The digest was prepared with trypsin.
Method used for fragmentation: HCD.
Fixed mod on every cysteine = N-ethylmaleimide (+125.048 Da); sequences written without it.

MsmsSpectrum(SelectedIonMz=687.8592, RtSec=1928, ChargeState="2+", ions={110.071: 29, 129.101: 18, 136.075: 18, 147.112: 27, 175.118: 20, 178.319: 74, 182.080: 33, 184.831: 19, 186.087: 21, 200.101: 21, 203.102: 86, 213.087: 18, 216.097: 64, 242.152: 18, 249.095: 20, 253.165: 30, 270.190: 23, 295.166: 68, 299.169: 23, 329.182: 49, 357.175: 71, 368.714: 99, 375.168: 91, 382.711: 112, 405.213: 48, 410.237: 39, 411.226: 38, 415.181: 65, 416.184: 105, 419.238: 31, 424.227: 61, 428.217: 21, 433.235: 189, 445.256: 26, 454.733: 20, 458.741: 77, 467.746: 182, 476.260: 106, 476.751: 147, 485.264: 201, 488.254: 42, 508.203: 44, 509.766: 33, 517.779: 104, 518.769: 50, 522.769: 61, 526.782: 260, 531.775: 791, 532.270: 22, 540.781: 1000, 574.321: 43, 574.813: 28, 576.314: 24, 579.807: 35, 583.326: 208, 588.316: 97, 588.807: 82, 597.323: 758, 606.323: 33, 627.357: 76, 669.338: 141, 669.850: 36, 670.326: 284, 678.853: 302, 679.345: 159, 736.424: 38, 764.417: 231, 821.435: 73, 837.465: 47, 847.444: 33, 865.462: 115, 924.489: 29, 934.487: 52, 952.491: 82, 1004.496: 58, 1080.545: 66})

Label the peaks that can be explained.
m/z 182.08: y1+
m/z 295.17: y2+
m/z 270.19: b2+
m/z 627.36: b7+
m/z 764.42: b8+
m/z 382.71: b8++
m/z 865.46: b9+
m/z 433.24: b9++
m/z 952.49: b10+
m/z 476.75: b10++
m/z 1080.55: b11+
m/z 540.78: b11++
m/z 597.32: b12++
m/z 405.21: y3-H2O+
m/z 253.17: b2-NH3+
m/z 847.44: b9-H2O+
m/z 424.23: b9-H2O++
m/z 934.49: b10-H2O+
m/z 467.75: b10-H2O++
m/z 531.78: b11-H2O++
m/z 532.27: b11-NH3++
m/z 588.32: b12-H2O++
m/z 588.81: b12-NH3++
m/z 736.42: a8+
m/z 837.47: a9+
m/z 678.85: p-H2O++
m/z 679.35: p-NH3++
m/z 216.10: int(SQ)
m/z 329.18: int(SQL)
m/z 110.07: immonium H
m/z 136.08: immonium Y

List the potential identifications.
LRVSGGGHTSQLY
Confidence: confident

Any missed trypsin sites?
1, after R2.

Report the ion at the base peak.
The peak at m/z 540.781 comes from b11++, that is, the first 11 residues (LRVSGGGHTSQ), charge 2+.

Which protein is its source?
RHTO0S22e00452g1_1 (RHTO0S_22e00452g, A0A061BHV9, Rhodotorula toruloides), residues 76 to 88 (not unique: other genes encoding it, 2).

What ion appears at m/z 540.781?
m/z 540.781: b11++, the first 11 residues (LRVSGGGHTSQ), charge 2+.